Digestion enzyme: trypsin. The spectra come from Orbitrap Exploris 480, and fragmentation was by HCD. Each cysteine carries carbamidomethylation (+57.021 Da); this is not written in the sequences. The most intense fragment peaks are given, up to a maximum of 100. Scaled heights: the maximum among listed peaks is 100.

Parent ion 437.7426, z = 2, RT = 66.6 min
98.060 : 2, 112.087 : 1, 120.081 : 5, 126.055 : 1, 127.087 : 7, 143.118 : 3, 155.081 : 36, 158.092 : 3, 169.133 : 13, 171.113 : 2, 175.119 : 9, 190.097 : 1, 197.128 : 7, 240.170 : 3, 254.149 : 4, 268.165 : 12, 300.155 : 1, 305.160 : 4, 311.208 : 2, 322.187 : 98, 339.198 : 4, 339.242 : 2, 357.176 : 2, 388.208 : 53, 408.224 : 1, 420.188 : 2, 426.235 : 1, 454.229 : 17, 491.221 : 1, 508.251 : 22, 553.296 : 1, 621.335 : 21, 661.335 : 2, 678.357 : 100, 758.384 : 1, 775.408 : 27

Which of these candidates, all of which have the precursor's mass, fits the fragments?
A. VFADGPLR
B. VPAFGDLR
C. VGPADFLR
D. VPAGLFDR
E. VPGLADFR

E
Count of matched b and y ions: 3 for A, 6 for B, 5 for C, 6 for D and 10 for E.

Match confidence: 0.99
Labelled peaks: 112.087 -> imm. R-NH3 | 120.081 -> imm. F | 127.087 -> PG-CO internal | 143.118 -> GL-CO internal | 155.081 -> PG internal | 158.092 -> y1-NH3 | 169.133 -> a2 | 171.113 -> GL internal | 175.119 -> y1 | 197.128 -> b2 | 254.149 -> b3 | 268.165 -> PGL internal | 300.155 -> LAD internal | 305.160 -> y2-NH3 | 322.187 -> y2 | 357.176 -> GLAD internal | 388.208 -> y7 2+ | 420.188 -> y3-NH3 | 454.229 -> PGLAD internal | 491.221 -> y4-NH3 | 508.251 -> y4 | 553.296 -> b6 | 621.335 -> y5 | 661.335 -> y6-NH3 | 678.357 -> y6 | 758.384 -> y7-NH3 | 775.408 -> y7